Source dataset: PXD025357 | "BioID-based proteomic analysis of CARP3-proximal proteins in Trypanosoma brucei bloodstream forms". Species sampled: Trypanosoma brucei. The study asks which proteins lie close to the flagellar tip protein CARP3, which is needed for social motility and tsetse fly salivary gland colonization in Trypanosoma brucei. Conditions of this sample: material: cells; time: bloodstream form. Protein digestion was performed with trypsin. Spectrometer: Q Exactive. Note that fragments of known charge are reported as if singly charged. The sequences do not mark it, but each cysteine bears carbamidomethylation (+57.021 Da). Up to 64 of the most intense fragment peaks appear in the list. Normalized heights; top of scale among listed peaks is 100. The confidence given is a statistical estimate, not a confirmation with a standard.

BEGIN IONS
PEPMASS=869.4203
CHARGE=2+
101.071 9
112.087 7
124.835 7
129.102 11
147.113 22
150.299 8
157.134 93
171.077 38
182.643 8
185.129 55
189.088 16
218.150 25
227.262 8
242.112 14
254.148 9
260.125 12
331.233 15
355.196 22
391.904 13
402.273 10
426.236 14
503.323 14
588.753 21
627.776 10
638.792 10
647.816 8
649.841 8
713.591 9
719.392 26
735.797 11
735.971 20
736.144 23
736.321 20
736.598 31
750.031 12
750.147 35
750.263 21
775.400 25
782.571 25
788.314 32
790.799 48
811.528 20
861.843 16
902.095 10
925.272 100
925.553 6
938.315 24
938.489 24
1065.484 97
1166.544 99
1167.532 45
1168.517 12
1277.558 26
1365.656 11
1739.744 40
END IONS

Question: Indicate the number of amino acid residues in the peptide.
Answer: It contains 17 residues.

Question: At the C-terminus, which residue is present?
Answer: Lysine, written K.

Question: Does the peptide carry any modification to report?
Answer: No reportable modification.

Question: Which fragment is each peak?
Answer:
- y1 +K, 147.113
- y2 +A, 218.150
- y3 +I, 331.233
- y4 +A, 402.273
- y5 +T, 503.323
- y7 +SE, 719.392
- y10 +GCE, 1065.484
- y11 +T, 1166.544
- y13 +AQ, 1365.656
- b2 +AI, 185.129
- y1-H2O, 129.102
- y12-NH3, 1277.558
- y12-H2O(2+), 638.792
- b3-H2O, 254.148
- b4-H2O, 355.196
- b5-H2O, 426.236
- a2, 157.134
- internal ST-H2O, 171.077
- internal ST, 189.088
- internal STA-H2O, 242.112
- internal STA, 260.125
- immonium Q, 101.071

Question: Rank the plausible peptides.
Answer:
  AISTAQTGCESETAIAK (99%)

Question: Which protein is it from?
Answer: Uncharacterized protein (Tb11.02.5660, Q384P0), residues 46 to 62.

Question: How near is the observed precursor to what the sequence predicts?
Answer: The expected m/z is 869.4198, making the error +0.6 ppm.

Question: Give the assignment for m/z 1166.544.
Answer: m/z 1166.544: y11, the last 11 residues (TGCESETAIAK), charge 1+.